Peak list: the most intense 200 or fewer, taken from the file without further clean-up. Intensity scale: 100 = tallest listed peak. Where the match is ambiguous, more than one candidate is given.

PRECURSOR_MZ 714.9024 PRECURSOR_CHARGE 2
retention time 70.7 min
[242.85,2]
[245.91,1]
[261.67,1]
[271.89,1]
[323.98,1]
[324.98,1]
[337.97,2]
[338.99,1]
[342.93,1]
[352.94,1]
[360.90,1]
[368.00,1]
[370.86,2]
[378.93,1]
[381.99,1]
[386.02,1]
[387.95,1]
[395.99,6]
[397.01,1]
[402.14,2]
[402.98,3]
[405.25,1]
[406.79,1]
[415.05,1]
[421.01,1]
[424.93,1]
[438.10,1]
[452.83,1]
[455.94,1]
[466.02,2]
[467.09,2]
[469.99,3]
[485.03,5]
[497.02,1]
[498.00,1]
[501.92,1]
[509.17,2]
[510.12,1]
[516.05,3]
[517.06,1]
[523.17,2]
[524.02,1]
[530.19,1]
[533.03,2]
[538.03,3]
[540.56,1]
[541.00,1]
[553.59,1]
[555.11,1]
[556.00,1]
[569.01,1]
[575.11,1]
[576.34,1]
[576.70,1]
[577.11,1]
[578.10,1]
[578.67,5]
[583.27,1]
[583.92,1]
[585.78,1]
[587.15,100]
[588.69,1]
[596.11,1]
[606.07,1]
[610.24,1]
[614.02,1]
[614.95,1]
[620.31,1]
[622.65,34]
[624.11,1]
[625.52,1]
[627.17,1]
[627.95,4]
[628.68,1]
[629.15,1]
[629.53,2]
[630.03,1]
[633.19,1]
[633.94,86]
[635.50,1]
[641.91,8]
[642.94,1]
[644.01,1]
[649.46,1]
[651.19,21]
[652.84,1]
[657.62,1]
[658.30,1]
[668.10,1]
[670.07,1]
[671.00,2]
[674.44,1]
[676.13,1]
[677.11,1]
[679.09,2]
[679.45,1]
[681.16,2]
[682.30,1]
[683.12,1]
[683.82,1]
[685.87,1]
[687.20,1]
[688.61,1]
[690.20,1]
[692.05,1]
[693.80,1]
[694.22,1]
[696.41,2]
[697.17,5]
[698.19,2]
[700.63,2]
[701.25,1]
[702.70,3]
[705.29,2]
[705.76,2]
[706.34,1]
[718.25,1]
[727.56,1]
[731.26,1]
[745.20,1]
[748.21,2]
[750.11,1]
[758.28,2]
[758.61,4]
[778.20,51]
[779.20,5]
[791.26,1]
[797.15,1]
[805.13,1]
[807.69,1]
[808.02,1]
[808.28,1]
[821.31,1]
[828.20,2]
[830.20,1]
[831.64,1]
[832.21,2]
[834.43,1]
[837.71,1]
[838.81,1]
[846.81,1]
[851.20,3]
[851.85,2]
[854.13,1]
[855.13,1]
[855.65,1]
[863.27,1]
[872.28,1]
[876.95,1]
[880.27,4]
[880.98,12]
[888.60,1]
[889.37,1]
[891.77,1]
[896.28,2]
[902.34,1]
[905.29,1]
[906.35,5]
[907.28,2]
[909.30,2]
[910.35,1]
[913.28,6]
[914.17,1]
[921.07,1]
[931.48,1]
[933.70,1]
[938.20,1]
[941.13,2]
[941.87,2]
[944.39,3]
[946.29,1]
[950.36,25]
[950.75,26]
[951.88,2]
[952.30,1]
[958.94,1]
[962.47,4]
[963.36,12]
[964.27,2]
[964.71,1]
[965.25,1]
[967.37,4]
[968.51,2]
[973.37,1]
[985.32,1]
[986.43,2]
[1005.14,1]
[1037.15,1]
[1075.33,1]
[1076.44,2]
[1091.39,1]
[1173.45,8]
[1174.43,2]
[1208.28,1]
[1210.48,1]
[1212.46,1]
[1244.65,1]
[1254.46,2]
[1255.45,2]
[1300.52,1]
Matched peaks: 466.02 -> b5, 485.03 -> y3, 587.15 -> y10++, 622.65 -> y11++, 651.19 -> b7, 705.76 -> precursor-H2O++, 778.20 -> y6, 779.20 -> y6 isotope, 906.35 -> y7, 907.28 -> y7 isotope, 944.39 -> b10, 963.36 -> y8, 964.27 -> y8 isotope, 1173.45 -> y10, 1174.43 -> y10 isotope
Suggested sequence: IAAPLGQPPVFYR [0.99]
Formula: C69H105N17O16
Calculated monoisotopic mass: 1427.7925 Da
Share of listed intensity explained: 39%
Bonds covered: 6 of 12
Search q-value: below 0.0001
Neutral mass: 1427.790 Da

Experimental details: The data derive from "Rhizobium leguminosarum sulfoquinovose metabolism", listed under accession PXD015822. Sample: Rhizobium cf. leguminosarum. The sample: material: whole cell lysate; treatment: sulfoquinovose. Protease: trypsin. Peptides were fragmented with CID and the spectra were recorded on LTQ Orbitrap Elite. Fragment m/z values are accurate only to about 0.5.